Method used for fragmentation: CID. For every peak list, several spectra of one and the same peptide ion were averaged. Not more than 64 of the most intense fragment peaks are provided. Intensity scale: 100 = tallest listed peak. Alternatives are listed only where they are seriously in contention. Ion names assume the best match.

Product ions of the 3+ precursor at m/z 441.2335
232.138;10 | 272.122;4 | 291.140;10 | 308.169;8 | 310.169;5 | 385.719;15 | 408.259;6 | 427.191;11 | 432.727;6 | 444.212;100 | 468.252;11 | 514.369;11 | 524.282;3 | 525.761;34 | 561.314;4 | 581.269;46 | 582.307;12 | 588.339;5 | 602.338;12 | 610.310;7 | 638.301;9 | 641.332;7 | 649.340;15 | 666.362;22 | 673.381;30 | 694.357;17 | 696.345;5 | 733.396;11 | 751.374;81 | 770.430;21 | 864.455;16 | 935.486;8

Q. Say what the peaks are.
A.
y2+: 232.138
y4+: 444.212
y5+: 581.269
y5++: 291.140
y6+: 694.357
y7+: 751.374
y8+: 864.455
y8++: 432.727
y9+: 935.486
y9++: 468.252
y10++: 525.761
y11++: 582.307
y4-NH3+: 427.191
b7-H2O+: 610.310
internal GLH: 308.169

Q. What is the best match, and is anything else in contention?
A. GTLDAIGLHPDGR
How sure: 99%

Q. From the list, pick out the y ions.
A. y2, y4, y5, y6, y7, y8, y9, y10 and y11.